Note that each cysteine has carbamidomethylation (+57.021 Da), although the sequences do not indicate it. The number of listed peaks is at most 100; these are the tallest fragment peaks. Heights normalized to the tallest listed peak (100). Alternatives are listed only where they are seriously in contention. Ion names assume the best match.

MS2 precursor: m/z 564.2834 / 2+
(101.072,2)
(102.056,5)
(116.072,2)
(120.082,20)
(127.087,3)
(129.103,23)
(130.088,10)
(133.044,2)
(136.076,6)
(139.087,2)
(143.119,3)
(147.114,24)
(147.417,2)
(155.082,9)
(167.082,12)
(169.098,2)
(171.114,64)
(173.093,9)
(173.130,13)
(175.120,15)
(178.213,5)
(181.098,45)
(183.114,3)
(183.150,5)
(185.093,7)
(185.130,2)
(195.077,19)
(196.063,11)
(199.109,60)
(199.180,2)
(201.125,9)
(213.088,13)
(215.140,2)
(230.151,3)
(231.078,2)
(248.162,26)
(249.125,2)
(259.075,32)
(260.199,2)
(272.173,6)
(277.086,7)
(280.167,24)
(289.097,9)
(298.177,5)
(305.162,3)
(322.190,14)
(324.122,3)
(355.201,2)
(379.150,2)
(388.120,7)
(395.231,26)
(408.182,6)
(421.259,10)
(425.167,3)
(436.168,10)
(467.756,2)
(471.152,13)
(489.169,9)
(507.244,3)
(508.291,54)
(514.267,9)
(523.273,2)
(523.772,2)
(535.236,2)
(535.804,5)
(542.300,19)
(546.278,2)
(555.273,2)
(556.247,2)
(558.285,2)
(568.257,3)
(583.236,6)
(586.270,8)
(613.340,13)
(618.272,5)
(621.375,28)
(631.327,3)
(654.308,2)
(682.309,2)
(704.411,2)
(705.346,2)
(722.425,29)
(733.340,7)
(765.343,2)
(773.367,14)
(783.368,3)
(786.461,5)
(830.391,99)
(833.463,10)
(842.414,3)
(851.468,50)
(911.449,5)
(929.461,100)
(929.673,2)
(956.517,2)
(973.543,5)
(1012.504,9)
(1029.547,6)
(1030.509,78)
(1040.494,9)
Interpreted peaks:
| m/z | ion |
|---|---|
| 147.114 | y1 |
| 248.162 | y2 |
| 395.231 | y3 |
| 542.300 | y4 |
| 613.340 | y5 |
| 773.367 | y6 |
| 830.391 | y7 |
| 929.461 | y8 |
| 1030.509 | y9 |
| 199.109 | b2 |
| 298.177 | b3 |
| 355.201 | b4 |
| 586.270 | b6 |
| 733.340 | b7 |
| 129.103 | y1-H2O |
| 130.088 | y1-NH3 |
| 230.151 | y2-H2O |
| 911.449 | y8-H2O |
| 1012.504 | y9-H2O |
| 507.244 | y9-NH3++ |
| 181.098 | b2-H2O |
| 280.167 | b3-H2O |
| 568.257 | b6-H2O |
| 171.114 | a2 |
| 705.346 | a7 |
| 173.130 | internal-TV-CO |
| 183.114 | internal-TV-H2O |
| 201.125 | internal-TV |
| 249.125 | internal-FT |
| 289.097 | internal-GCA |
| 379.150 | internal-CAF |
| 436.168 | internal-GCAF |
| 120.082 | imm. F |
| 133.044 | imm. C(cam) |
Peptide matches: {"PTVGCAFFTK": 0.99}
Chemical formula: C52H78N12O14S | Mass error: +3.7 ppm | Share of listed intensity explained: 59% | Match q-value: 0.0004 | Neutral mass: 1126.552 Da | Specificity: one end was not made by the enzyme

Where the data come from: The sample: run type: standard; material: synthetic tryptic peptide pool. Which instrument and fragmentation? Orbitrap Fusion ETD and HCD. The sample consists of synthetic peptides.